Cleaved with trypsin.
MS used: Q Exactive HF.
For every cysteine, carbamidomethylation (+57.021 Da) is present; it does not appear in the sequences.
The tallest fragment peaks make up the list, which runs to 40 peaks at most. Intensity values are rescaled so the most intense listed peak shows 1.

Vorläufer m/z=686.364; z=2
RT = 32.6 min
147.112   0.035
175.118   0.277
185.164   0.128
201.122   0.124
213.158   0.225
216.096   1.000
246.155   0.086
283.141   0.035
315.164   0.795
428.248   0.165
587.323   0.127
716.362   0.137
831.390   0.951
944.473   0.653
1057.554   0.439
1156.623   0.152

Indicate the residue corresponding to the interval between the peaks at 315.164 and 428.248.
The gap equals 113.084 and corresponds to leucine or isoleucine (L/I), which has a residue mass of 113.084.

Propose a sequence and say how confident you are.
1. SQVLLDEVQAGGR [high]

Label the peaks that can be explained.
175.118 y1 | 185.164 int(VL-CO) | 213.158 int(VL) | 216.096 b2 | 315.164 b3 | 428.248 b4 | 587.323 y6 | 716.362 y7 | 831.390 y8 | 944.473 y9 | 1057.554 y10 | 1156.623 y11

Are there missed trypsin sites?
Missed sites: 0.